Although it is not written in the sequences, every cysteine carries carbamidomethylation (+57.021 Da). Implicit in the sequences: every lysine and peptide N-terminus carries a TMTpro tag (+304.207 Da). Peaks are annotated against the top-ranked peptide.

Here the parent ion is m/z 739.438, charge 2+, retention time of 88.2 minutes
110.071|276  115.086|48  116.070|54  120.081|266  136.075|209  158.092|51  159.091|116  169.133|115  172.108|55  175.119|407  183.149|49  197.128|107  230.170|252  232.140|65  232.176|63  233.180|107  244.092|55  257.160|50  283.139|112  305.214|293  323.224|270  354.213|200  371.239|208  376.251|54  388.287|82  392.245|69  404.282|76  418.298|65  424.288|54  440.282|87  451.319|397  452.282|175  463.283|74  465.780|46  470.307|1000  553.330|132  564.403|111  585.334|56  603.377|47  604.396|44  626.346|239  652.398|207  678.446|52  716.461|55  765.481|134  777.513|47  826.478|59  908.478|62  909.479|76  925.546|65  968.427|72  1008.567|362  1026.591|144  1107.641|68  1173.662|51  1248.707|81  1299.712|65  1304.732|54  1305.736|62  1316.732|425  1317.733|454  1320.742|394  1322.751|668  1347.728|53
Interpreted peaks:
- y4, 470.307
- y1, 175.119
- b6, 1008.567
- whole tag, 305.214
- imm. F, 120.081
- y3, 371.239
- b3, 652.398
- y3-17, 354.213
- b1, 452.282
- y9, 1026.591
- b4, 765.481
- b2, 553.330
- b7, 1107.641
- y8, 925.546
- y7, 826.478
- y5, 585.334
- a1, 424.288
- y1-17, 158.092
- y2-17, 257.160
Proposed peptides:
* FTVLQDVPVR, probability 99%
Calculated monoisotopic mass: 1476.8625 Da
Bond coverage: 8 of 9
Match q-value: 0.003
From protein: Alpha-2-macroglobulin (A2M, P01023)
Taxon: Homo sapiens
Peptide ends: one end was not made by the enzyme

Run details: The specimen is from Homo sapiens. Proteins were cut into peptides with trypsin. Fragment spectra were generated by HCD and measured on Orbitrap Exploris 480.